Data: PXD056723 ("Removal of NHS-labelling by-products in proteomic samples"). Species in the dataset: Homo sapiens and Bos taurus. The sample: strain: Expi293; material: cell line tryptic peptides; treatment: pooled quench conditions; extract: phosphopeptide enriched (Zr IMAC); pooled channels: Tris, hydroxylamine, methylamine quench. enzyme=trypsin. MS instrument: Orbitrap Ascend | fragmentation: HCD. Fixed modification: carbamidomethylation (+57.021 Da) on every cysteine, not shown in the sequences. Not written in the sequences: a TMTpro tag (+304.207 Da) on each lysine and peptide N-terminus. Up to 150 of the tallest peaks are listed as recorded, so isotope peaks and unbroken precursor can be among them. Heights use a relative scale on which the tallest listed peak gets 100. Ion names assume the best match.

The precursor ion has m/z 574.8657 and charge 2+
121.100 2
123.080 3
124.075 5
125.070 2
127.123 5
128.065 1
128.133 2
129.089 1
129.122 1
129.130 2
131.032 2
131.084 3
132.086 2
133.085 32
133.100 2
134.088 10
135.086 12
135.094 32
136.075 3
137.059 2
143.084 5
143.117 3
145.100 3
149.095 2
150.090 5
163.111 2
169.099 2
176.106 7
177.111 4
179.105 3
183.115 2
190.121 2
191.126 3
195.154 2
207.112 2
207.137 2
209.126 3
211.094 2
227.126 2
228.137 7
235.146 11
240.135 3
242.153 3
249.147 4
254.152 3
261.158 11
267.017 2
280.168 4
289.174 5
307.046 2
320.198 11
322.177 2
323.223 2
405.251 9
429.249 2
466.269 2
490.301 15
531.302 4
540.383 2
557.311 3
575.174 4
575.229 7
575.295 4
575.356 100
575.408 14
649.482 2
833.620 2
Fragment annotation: 490.301 (y4); 127.123 (reporter); 128.133 (reporter); 129.130 (reporter)
Assignment: LQITLTR
P(correct): 0.60
Next best: nothing close
Measured neutral mass: 1147.717 Da